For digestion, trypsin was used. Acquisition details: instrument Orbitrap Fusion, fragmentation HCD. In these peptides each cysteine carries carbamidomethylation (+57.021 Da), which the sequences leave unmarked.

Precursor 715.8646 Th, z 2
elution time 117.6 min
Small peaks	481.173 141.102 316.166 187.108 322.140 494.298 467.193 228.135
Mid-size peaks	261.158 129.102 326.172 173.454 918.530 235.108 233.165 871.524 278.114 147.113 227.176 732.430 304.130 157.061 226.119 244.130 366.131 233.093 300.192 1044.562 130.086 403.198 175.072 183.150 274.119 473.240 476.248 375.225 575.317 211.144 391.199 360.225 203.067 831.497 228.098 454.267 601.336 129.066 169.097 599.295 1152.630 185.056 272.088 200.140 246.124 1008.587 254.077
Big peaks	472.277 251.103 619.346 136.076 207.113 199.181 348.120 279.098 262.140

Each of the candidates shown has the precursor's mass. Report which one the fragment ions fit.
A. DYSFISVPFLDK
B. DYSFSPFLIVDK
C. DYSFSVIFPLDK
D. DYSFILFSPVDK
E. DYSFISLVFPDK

C = DYSFSVIFPLDK. Series b and y, matched ions: 8 for A, 7 for B, 11 for C, 6 for D and 6 for E.

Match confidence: 99%
Annotated peaks: 129.102 is y1-H2O, 130.086 is y1-NH3, 136.076 is immonium Y, 147.113 is y1, 169.097 is int. SV-H2O, 183.150 is int. PL-CO, 187.108 is int. SV, 207.113 is int. SF-CO, 211.144 is int. PL, 235.108 is int. SF, 244.130 is y2-H2O, 251.103 is a2, 262.140 is y2, 279.098 is b2, 300.192 is int. SVI, 304.130 is int. SFS-H2O, 322.140 is int. SFS, 326.172 is int. PLD, 348.120 is b3-H2O, 366.131 is b3, 375.225 is y3, 454.267 is y4-H2O, 472.277 is y4, 473.240 is int. FPLD, 601.336 is y5-H2O, 619.346 is y5, 732.430 is y6, 831.497 is y7, 918.530 is y8, 1152.630 is y10